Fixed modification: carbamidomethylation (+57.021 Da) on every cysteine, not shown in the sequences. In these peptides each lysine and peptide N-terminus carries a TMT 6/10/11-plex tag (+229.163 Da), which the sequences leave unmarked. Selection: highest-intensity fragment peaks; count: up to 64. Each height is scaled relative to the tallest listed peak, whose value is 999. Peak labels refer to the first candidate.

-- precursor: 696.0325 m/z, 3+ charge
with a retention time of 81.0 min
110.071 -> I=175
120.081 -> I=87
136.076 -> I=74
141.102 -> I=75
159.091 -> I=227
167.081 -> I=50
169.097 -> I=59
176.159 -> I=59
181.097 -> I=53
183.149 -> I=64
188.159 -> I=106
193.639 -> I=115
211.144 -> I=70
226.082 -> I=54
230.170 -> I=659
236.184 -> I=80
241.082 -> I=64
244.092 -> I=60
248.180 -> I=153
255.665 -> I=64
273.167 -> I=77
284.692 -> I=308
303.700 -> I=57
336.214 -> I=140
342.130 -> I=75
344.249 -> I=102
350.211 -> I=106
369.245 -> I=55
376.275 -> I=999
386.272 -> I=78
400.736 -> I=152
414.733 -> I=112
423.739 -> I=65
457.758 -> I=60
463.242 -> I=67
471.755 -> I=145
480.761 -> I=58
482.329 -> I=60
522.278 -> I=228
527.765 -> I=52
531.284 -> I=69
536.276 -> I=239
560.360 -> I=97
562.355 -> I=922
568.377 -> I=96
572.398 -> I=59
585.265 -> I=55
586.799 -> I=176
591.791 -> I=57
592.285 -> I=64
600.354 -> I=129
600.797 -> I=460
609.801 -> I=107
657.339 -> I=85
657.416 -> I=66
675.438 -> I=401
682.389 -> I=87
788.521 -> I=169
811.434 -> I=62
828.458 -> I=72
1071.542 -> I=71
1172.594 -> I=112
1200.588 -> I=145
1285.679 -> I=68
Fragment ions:
376.28  y1
562.36  y2
675.44  y3
788.52  y4
386.27  b1
193.64  b1++
585.27  b7++
273.17  y2-NH3++
482.33  b2-NH3
568.38  b3-H3PO4
284.69  b3-H3PO4++
350.21  b4-H3PO4++
828.46  b5-H3PO4
414.73  b5-H3PO4++
471.76  b6-H3PO4++
1071.54  b7-H3PO4
536.28  b7-H3PO4++
1200.59  b8-H3PO4
600.80  b8-H3PO4++
657.34  b9-H3PO4++
226.08  internal EN-H2O
244.09  internal EN
159.09  immonium W
230.17  cleaved tag
Possible identities:
#1 RLS[Phospho]MENEELLWK	confident, 99%
PTMs: phosphorylation on S3; Molecular formula: C84[13C]8H151N20[15N]2O28PS; Theoretical neutral mass: 2085.0736 Da; Precursor error: +1.0 ppm; Share of listed intensity explained: 62%; Backbone bonds with an ion: 6 of 11; Protein match: Microtubule-associated tumor suppressor 1 (MTUS1, Q9ULD2); Location: 1222-1233; Organism: Homo sapiens; Residues whose order the peaks leave open: L2-E7

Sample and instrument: The biological material was derived from Homo sapiens. Experimental condition: strain: KKU-213; material: biliary tract cancer cells; extract: IMAC phosphopeptide enrichment. Cleaved with trypsin. Acquisition was done on Q Exactive.